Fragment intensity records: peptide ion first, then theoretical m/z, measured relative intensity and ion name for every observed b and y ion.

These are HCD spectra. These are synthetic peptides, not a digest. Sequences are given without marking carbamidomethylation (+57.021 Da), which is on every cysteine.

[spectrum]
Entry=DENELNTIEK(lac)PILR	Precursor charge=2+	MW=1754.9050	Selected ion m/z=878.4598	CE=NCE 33
1155.6732 / 37 y9
1041.6302 / 29 y8
940.5826 / 47 y7
827.4985 / 72 y6
698.4559 / 40 y5
498.3398 / 94 y4
488.1623 / 46 b4
359.1198 / 46 b3
288.2030 / 48 y2
245.0768 / 67 b2
175.1190 / 100 y1

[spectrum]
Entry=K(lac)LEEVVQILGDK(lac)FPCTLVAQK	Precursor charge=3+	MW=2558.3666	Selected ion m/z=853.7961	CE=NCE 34
1011.5721 / 23 b8
945.0137 / 100 y16++
898.4880 / 36 b7
770.4294 / 23 b6
671.3610 / 27 b5
659.4086 / 10 y6
572.2926 / 25 b4
445.2769 / 11 y4
443.2500 / 14 b3
346.2085 / 20 y3
314.2074 / 17 b2
275.1714 / 8 y2
147.1128 / 24 y1

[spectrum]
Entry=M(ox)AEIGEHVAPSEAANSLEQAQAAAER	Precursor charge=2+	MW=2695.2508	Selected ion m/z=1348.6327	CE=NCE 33
1912.9359 / 9 y19
1813.8676 / 64 y18
1742.8303 / 100 y17
1287.6288 / 11 y12
1175.0751 / 12 y23++
1173.5858 / 13 y11
1025.5011 / 19 y20++
954.4349 / 25 b9
883.3978 / 24 b8
844.4272 / 12 y8
784.3294 / 20 b7
716.3686 / 10 y7
219.0798 / 12 b2
175.1190 / 15 y1

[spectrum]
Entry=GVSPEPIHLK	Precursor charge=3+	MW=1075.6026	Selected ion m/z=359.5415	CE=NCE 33
833.4880 / 2 y7
736.4352 / 13 y6
607.3926 / 90 y5
510.3398 / 12 y4
417.2476 / 7 y7++
397.2558 / 63 y3
341.1819 / 5 b4
304.2000 / 13 y5++
260.1969 / 30 y2
244.1292 / 5 b3
199.1315 / 2 y3++
157.0972 / 100 b2
147.1128 / 33 y1

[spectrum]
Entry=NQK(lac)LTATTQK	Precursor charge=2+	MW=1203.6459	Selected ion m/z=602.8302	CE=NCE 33
1090.6102 / 1 y9
962.5517 / 78 y8
829.4414 / 1 b7
762.4356 / 100 y7
728.3937 / 3 b6
657.3566 / 2 b5
649.3515 / 88 y6
556.3090 / 4 b4
548.3038 / 32 y5
545.8088 / 2 y9++
481.7795 / 2 y8++
477.2667 / 28 y4
443.2249 / 57 b3
415.2243 / 2 b7++
376.2191 / 27 y3
329.1819 / 4 b5++
275.1714 / 13 y2
243.1088 / 38 b2
147.1128 / 14 y1

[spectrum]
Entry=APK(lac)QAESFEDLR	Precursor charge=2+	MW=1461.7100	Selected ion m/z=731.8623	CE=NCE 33
1294.6273 / 53 y10
1094.5112 / 62 y9
966.4527 / 76 y8
895.4156 / 32 y7
766.3730 / 28 y6
697.3515 / 18 b6
696.3437 / 34 y11++
679.3409 / 7 y5
568.3090 / 6 b5
532.2725 / 48 y4
497.2718 / 28 b4
403.2299 / 10 y3
369.2133 / 58 b3
288.2030 / 100 y2
175.1190 / 63 y1
169.0972 / 12 b2

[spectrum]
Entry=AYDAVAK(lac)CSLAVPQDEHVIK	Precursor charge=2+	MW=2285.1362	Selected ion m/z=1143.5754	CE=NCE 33
1248.6947 / 7 y11
1135.6106 / 17 y10
1064.5735 / 15 y9
965.5051 / 100 y8
791.3934 / 9 b7
625.3668 / 10 y5
591.2773 / 10 b6
520.2402 / 11 b5
496.3242 / 7 y4
421.1718 / 22 b4
350.1347 / 25 b3
147.1128 / 10 y1

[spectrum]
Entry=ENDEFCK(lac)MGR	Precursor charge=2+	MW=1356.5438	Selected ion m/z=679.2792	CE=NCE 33
563.2970 / 64 y4
363.1809 / 67 y3
359.1198 / 12 b3
244.0928 / 21 b2
232.1404 / 64 y2
175.1190 / 100 y1